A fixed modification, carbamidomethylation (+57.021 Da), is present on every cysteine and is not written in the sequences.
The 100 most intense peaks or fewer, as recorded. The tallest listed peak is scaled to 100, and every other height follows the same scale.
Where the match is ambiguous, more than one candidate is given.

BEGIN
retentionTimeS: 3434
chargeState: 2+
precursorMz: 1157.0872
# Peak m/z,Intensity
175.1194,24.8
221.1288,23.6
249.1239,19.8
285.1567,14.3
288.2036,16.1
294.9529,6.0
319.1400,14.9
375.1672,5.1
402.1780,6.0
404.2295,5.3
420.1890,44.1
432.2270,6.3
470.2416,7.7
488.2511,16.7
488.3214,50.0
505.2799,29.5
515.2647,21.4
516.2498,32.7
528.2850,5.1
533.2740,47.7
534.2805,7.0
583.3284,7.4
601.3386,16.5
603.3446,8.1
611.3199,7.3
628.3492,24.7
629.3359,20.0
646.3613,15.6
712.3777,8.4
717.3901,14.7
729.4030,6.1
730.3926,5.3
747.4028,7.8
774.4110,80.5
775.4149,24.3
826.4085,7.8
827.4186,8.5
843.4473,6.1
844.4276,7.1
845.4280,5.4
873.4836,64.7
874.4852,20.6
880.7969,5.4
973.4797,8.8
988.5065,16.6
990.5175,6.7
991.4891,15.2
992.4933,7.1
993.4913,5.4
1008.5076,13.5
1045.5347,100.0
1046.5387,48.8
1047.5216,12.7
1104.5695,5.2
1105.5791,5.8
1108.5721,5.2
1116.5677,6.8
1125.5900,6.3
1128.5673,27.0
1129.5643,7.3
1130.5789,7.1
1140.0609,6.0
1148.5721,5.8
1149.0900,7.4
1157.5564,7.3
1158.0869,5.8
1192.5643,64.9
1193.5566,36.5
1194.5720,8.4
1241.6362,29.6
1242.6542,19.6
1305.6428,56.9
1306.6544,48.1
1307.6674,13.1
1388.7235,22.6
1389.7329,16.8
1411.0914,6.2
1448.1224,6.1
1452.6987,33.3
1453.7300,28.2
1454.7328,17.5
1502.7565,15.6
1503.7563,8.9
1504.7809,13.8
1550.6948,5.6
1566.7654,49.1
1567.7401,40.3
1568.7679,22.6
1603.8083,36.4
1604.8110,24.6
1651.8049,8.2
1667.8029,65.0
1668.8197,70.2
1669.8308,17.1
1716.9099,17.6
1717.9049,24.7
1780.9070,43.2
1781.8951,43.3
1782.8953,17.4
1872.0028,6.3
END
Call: TFGNILTNFLM(+15.99)GDVGNDSLLR (almost certain, 99%)
Modifications: oxidation on M11
Elemental formula: C101H161N27O33S
Intensity explained: 77%
Neutral mass: 2312.160 Da
Residues whose order the peaks leave open: T1-F2, G3-N4, S18-L19
Annotated peaks:
y1 175.12
a2 221.13
b2 249.12
internal GNI 285.16
y2 288.20
internal FGN 319.14
b4-18 402.18
b4 420.19
internal FGNI 432.23
y4 488.32
a5 505.28
b5-18 515.26
b5-17 516.25
b5 533.27
b5+i 534.28
y5 603.34
b6-18 628.35
b6-17 629.34
b6 646.36
y6 717.39
b7-18 729.40
b7-17 730.39
b7 747.40
y7 774.41
y7+i 775.41
b8-18 843.45
b8-17 844.43
b8-17+i 845.43
y8 873.48
y8+i 874.49
y9 988.51
b9-18 990.52
b9-17 991.49
b9-17+i 992.49
b9-17+2i 993.49
b9 1008.51
y10 1045.53
y10+i 1046.54
b10-17 1104.57
b10-17+i 1105.58
y11-64 1128.57
y11-64+i 1129.56
precursor-17(2+) 1148.57
y11 1192.56
y12 1305.64
y12+i 1306.65
y12+2i 1307.67
y13-64 1388.72
y13-64+i 1389.73
y13 1452.70
y14-64 1502.76
y14-64+i 1503.76
y14 1566.77
y15-64 1603.81
y15-64+i 1604.81
y15 1667.80
y15+i 1668.82
y15+2i 1669.83
y16 1780.91
y16+i 1781.90
y16+2i 1782.90

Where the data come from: organism=Homo sapiens. These are HCD spectra.